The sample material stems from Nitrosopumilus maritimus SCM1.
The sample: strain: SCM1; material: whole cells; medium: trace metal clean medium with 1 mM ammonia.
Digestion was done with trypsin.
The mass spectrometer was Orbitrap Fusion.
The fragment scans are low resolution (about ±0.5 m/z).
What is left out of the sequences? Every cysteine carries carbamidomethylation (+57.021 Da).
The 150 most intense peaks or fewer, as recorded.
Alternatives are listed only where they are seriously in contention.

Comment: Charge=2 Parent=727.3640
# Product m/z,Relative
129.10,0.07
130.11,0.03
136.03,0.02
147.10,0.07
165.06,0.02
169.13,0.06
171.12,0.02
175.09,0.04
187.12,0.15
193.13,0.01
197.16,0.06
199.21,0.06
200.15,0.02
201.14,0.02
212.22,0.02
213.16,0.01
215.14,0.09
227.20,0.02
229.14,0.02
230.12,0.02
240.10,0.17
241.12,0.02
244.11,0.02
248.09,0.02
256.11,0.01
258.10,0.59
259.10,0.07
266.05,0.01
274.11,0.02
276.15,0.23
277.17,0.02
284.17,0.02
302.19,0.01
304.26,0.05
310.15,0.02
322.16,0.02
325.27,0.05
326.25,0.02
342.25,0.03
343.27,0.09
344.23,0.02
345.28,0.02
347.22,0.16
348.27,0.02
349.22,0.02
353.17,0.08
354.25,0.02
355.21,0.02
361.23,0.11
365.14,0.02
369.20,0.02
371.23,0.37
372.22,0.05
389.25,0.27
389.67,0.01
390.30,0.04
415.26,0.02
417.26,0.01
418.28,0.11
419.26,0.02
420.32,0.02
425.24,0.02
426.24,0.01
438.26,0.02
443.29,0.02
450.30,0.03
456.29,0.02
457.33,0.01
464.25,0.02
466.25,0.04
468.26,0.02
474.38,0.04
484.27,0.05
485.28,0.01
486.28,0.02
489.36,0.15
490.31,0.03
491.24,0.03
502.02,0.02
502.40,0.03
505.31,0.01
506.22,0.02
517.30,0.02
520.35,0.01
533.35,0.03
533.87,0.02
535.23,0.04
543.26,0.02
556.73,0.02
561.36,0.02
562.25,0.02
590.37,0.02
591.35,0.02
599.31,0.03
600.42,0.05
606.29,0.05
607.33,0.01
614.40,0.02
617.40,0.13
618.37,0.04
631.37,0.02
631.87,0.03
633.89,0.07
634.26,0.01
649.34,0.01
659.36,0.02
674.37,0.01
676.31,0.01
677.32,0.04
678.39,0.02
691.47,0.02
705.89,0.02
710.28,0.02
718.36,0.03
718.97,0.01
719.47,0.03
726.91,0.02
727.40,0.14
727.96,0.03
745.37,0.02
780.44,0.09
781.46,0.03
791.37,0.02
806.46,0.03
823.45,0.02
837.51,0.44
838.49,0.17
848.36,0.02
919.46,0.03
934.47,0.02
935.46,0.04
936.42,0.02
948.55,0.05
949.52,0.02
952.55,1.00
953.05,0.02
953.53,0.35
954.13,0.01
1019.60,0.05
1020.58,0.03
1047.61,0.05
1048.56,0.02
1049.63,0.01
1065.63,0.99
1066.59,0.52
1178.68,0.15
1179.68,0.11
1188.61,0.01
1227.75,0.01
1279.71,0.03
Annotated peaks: 276.15 y2 | 284.17 b3-H2O | 390.30 y4 | 474.38 a5 | 484.27 b5-H2O | 485.28 b5-H2O M+1 | 489.36 b9 2+ | 502.40 b5 | 599.31 b6-H2O | 617.40 b6 | 618.37 b6 M+1 | 780.44 y7 | 781.46 y7 M+1 | 837.51 y8 | 838.49 y8 M+1 | 934.47 y9-H2O | 935.46 y9-NH3 | 936.42 y9-NH3 M+1 | 952.55 y9 | 1047.61 b10-NH3 | 1048.56 b10-NH3 M+1 | 1178.68 b12 | 1179.68 b12 M+1 | 1279.71 b13
Likeliest peptide: VAMVTDGRFSGGTR
Match confidence: 99%
Other possibilities: nothing close
Mods: none
Chemical formula: C60H100N20O20S
Monoisotopic mass: 1452.7143 Da
Precursor error: -0.6 ppm
Protein match: Dihydroxy-acid dehydratase (ilvD, A9A271)
Residues: 462-475
Neutral mass: 1452.713 Da
Residues the ladder does not order: V1-T5, R8-F9